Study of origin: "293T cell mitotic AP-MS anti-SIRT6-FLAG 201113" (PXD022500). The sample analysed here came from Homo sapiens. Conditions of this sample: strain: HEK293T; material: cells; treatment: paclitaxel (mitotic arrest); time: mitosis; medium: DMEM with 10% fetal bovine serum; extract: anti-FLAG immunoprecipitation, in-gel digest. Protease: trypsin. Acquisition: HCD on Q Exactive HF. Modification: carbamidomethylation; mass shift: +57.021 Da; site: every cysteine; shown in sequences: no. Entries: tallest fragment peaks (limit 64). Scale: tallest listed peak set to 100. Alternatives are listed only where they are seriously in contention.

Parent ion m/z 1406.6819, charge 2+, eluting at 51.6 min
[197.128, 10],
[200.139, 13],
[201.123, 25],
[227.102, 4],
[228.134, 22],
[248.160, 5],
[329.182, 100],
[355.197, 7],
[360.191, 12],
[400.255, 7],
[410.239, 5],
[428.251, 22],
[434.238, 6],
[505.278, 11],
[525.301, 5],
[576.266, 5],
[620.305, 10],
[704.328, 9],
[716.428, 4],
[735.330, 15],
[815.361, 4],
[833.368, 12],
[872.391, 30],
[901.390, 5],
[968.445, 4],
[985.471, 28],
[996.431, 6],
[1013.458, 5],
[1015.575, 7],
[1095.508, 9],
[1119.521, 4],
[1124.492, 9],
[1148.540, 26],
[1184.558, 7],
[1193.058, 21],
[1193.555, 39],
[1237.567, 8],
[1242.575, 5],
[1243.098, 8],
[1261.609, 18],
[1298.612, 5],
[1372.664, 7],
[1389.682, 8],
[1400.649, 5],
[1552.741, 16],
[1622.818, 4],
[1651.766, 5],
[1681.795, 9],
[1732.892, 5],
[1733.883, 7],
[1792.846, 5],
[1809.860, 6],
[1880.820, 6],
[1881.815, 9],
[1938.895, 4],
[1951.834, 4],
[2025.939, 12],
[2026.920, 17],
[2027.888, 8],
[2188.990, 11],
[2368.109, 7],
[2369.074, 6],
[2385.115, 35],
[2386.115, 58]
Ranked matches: {"TVQVPVYSEQEYQLYLHDDAWTK": 0.99}
Monoisotopic mass: 2811.3392 Da
Explained intensity: 79%
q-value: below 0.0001
Protein: DNA methyltransferase 1-associated protein 1 (DMAP1, Q9NPF5)
Protein's organism: Homo sapiens
Neutral mass: 2811.349 Da
Residues the ladder does not order: T1-V2, T22-K23
Fragment ions: 197.128 VP internal, 200.139 VQ-28 internal, 201.123 b2, 228.134 VQ internal, 248.160 y2, 329.182 b3, 360.191 PVY internal, 400.255 a4, 410.239 b4-18, 428.251 b4, 434.238 y3, 505.278 y4, 525.301 b5, 576.266 PVYSE internal, 620.305 y5, 704.328 PVYSEQ internal, 735.330 y6, 872.391 y7, 968.445 y8-17, 985.471 y8, 1013.458 y16(2+), 1148.540 y9, 1184.558 y19-17(2+), 1193.058 y19(2+), 1193.555 y19(2+) M+1, 1242.575 y20(2+), 1261.609 y10, 1372.664 y11-17, 1389.682 y11, 1552.741 y12, 1681.795 y13, 1792.846 y14-17, 1809.860 y14, 1938.895 y15, 2025.939 y16, 2188.990 y17, 2368.109 y19-17, 2385.115 y19, 2386.115 y19 M+1